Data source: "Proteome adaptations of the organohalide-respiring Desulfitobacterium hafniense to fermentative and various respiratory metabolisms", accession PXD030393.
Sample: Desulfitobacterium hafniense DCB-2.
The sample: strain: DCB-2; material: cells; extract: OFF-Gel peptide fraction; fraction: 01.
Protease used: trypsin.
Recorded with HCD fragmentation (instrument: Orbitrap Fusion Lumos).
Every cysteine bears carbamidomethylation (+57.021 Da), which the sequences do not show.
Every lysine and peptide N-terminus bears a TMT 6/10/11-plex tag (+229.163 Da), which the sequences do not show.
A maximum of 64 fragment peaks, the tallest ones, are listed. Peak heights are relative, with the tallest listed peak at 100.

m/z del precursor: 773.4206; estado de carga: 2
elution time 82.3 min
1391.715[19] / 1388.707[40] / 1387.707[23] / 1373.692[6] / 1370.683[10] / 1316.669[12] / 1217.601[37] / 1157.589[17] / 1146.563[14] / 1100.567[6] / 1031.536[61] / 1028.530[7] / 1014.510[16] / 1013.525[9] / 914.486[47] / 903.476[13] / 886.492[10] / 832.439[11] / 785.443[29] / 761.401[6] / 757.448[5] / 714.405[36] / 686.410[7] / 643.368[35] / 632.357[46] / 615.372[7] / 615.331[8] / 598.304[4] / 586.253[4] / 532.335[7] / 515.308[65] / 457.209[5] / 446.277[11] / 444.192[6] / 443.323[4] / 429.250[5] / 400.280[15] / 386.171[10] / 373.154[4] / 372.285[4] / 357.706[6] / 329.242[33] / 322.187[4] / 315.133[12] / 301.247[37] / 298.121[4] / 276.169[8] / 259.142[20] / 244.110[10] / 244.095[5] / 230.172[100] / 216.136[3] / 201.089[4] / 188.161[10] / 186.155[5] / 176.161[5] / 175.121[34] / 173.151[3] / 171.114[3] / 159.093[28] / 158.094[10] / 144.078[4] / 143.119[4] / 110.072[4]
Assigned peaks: 230.172 whole tag; 515.308 b3; 1031.536 y9; 914.486 b7; 632.357 y5; 1217.601 y11; 301.247 a1; 714.405 b5; 643.368 b4; 175.121 y1; 329.242 b1; 785.443 b6; 159.093 imm(W); 259.142 y2-NH3; 1157.589 b9; 1014.510 y9-NH3; 400.280 b2; 1146.563 y10; 903.476 y8; 315.133 internal ADQ; 832.439 y7; 446.277 y4; 386.171 internal ADQA; 244.110 internal WG; 886.492 a7; 158.094 y1-NH3; 1013.525 y9-H2O; 615.331 y5-NH3; 276.169 y2; 686.410 a5; 615.372 a4; 761.401 y6; 444.192 internal AEWG; 1100.567 b8; 429.250 y4-NH3; 757.448 a6; 244.095 internal DQ; 373.154 internal EWG; 201.089 internal AE; 143.119 internal GI-CO; 372.285 a2; 171.114 internal GI
Interpretation: VADQAAEWGITR
ID confidence: 99%
Monoisotopic mass: 1544.8150 Da
Mass error: +7.5 ppm
Matched intensity: 82%
Source protein: Precorrin-8X methylmutase CbiC/CobH (Dhaf_1303, B8G241)
Protein positions: 103-114
Organism: Desulfitobacterium hafniense